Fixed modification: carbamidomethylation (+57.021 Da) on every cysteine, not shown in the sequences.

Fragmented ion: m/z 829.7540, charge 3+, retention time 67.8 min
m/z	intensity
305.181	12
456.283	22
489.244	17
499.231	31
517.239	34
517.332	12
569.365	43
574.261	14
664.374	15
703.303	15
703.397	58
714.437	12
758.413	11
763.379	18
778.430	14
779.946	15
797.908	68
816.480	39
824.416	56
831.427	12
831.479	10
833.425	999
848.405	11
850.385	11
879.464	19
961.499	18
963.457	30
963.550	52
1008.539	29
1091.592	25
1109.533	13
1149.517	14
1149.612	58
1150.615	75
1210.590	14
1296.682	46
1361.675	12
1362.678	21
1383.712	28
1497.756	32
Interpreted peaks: 664.37 y6 | 778.43 y7 +N | 879.46 y8 +T | 848.41 b8 | 961.50 b9 +L
Top hit: FTSGNDILLPAFSSSATNFATLGR
How sure: possible, 60%
Alternatives: none of these - possible, 40%
Neutral mass: 2486.240 Da

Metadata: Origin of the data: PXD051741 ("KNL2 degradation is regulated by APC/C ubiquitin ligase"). The sample originates from Arabidopsis thaliana. Experimental condition: extract: IgG bead affinity purification, in-gel tryptic digest. The proteins underwent trypsin digestion. For these measurements the instrument was maXis.